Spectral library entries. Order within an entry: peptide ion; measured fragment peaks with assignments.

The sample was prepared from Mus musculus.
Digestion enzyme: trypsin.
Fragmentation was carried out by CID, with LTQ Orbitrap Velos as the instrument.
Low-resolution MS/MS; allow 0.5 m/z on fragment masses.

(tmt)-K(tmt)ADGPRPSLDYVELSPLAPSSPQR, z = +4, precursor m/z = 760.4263
282.21 = 3 / 336.39 = 2 / 476.99 = 19 (y9++) / 477.79 = 2 / 499.59 = 2 / 520.59 = 3 / 574.38 = 2 / 587.08 = 4 / 630.01 = 10 (b13+++) / 630.88 = 2
658.38 = 2 (b2) / 667.82 = 37 (b14+++) / 671.35 = 29 (y6) / 672.33 = 17 (y6 iso1) / 673.19 = 4 / 687.18 = 5 / 690.76 = 23 / 691.48 = 4 / 696.79 = 97 (b15+++) / 697.86 = 6
718.42 = 3 / 723.09 = 6 / 728.85 = 6 / 729.49 = 4 / 738.40 = 5 / 742.36 = 9 (y7) / 743.26 = 5 (y7 iso1) / 744.04 = 2 / 745.05 = 2 / 748.65 = 4
749.44 = 2 / 766.81 = 16 (b17+++) / 773.65 = 2 / 784.61 = 2 / 790.58 = 100 (b18+++) / 791.99 = 2 / 830.24 = 2 / 851.91 = 2 / 855.51 = 3 (y8) / 875.14 = 2
880.15 = 4 / 880.90 = 5 / 888.79 = 2 / 908.94 = 5 / 944.38 = 14 (b13++) / 945.13 = 6 / 952.47 = 26 (y9) / 953.46 = 21 / 954.49 = 6 / 955.63 = 2
1000.82 = 11 (b14++) / 1001.73 = 8 / 1034.97 = 3 / 1035.64 = 15 / 1036.60 = 3 / 1039.60 = 5 (y10) / 1040.53 = 4 / 1041.39 = 2 / 1044.37 = 49 (b15++) / 1045.01 = 24
1045.67 = 5 / 1046.67 = 2 / 1149.81 = 2 / 1185.20 = 11
Certainty: 0.99

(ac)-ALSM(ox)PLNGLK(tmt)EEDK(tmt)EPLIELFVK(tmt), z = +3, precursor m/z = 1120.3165
713.44 = 2 / 735.47 = 2 / 837.73 = 12 (y10++) / 838.57 = 2 / 895.17 = 2 / 959.61 = 3 / 967.09 = 7 (y19+++) / 975.50 = 2 / 976.42 = 2 / 977.53 = 2
994.98 = 2 / 1006.42 = 2 / 1023.93 = 4 / 1034.55 = 5 / 1035.54 = 1 / 1042.01 = 2 / 1045.24 = 2 / 1054.73 = 6 / 1061.46 = 2 / 1077.24 = 1
1082.89 = 3 (y22+++) / 1086.74 = 5 (b15++) / 1087.58 = 2 / 1088.71 = 2 / 1089.81 = 2 / 1090.53 = 2 (y7) / 1091.51 = 1 (y7 iso1) / 1093.40 = 9 / 1094.63 = 1 / 1099.25 = 100
1100.29 = 11 / 1160.02 = 1 / 1187.74 = 4 (y8) / 1188.70 = 3 (y8 iso1) / 1202.95 = 2 (y14++) / 1248.56 = 2 / 1264.40 = 2 / 1265.51 = 2 / 1281.15 = 2 / 1282.28 = 2
1287.95 = 3 (y16++) / 1312.85 = 2 / 1329.49 = 2 / 1344.89 = 2 / 1352.56 = 2 / 1369.39 = 2 (b20++) / 1411.11 = 2 / 1450.18 = 10 (y19++) / 1451.49 = 2 / 1492.84 = 2
1527.55 = 1 / 1533.56 = 2 / 1569.75 = 2 / 1570.77 = 2 / 1589.66 = 2 / 1590.59 = 5 / 1601.52 = 2 / 1621.77 = 2 / 1622.82 = 2 / 1685.80 = 2
1686.80 = 2 / 1703.65 = 2 / 1711.63 = 1 / 1817.75 = 3
Certainty: 0.99

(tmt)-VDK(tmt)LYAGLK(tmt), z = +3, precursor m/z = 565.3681
230.20 = 12 / 301.26 = 3 (a1) / 329.27 = 4 (b1) / 376.30 = 9 (y1) / 384.35 = 5 / 401.26 = 13 (b3++) / 444.13 = 38 (b2) / 445.21 = 3 (b2 iso1) / 457.83 = 22 (b4++) / 468.32 = 2
489.27 = 4 (y2) / 512.69 = 3 / 513.40 = 3 / 516.16 = 5 / 517.34 = 3 / 520.84 = 2 / 525.38 = 16 / 530.66 = 2 / 538.73 = 3 / 539.43 = 51 (b5++)
543.47 = 3 / 545.34 = 2 / 546.40 = 22 (y3) / 547.33 = 5 (y3 iso1) / 548.27 = 9 / 550.11 = 3 / 551.20 = 6 / 553.15 = 3 / 554.29 = 4 / 556.28 = 5
558.32 = 2 / 559.38 = 5 / 574.86 = 13 (b6++) / 603.36 = 14 (b7++) / 617.41 = 25 (y4) / 618.40 = 2 (y4 iso1) / 625.88 = 46 (y7++) / 626.68 = 13 / 646.02 = 4 / 659.89 = 10 (b8++)
660.58 = 4 / 666.64 = 3 / 667.60 = 5 / 668.96 = 6 / 683.46 = 14 (y8++) / 684.29 = 3 / 689.50 = 2 / 725.40 = 5 / 733.03 = 21 / 734.08 = 3
747.51 = 5 / 759.79 = 7 / 760.60 = 6 / 761.49 = 7 / 768.75 = 100 / 769.70 = 82 / 770.45 = 56 / 771.18 = 10 / 780.43 = 15 (y5) / 781.43 = 3 (y5 iso1)
797.05 = 2 / 836.60 = 3 / 893.56 = 4 (y6) / 1379.75 = 2
Certainty: 0.99

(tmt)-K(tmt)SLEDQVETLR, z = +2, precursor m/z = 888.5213
389.21 = 3 (y3) / 516.43 = 10 (b5++) / 580.30 = 3 / 587.36 = 7 (b1) / 674.49 = 2 (b2) / 686.33 = 4 / 694.40 = 9 (b8++) / 727.27 = 10 (y6-H2O) / 728.35 = 9 / 735.98 = 10 (b9-H2O++)
745.40 = 44 (y6) / 746.44 = 6 (y6 iso1) / 787.36 = 3 (b3) / 792.58 = 4 / 801.42 = 8 (b10++) / 802.30 = 4 / 805.73 = 3 / 807.89 = 11 / 809.73 = 10 / 810.74 = 7
811.73 = 5 / 844.46 = 7 / 845.38 = 83 / 846.36 = 16 / 848.03 = 16 / 848.95 = 10 / 856.04 = 3 / 857.52 = 3 / 858.51 = 7 / 860.38 = 7 (y7)
866.45 = 9 / 867.45 = 7 / 868.38 = 3 / 870.81 = 12 / 871.41 = 100 / 872.42 = 27 / 878.39 = 2 / 879.61 = 11 (precursor-H2O++) / 880.61 = 3 / 916.32 = 8
954.65 = 4 / 1022.28 = 4 / 1024.52 = 2 / 1031.52 = 52 (b5) / 1032.49 = 10 (b5 iso1) / 1077.45 = 3 / 1102.53 = 4 (y9) / 1131.64 = 3 (a6) / 1159.60 = 3 (b6) / 1189.60 = 10 (y10)
1208.31 = 2 / 1218.07 = 2 / 1254.98 = 5 / 1258.74 = 3 (b7) / 1387.73 = 6 (b8) / 1488.78 = 2 (b9) / 1546.86 = 3 / 1601.75 = 4 (b10) / 1617.86 = 3 / 1618.81 = 6
1619.89 = 7 / 1620.76 = 8 / 1621.80 = 12 / 1622.83 = 2
Certainty: 0.99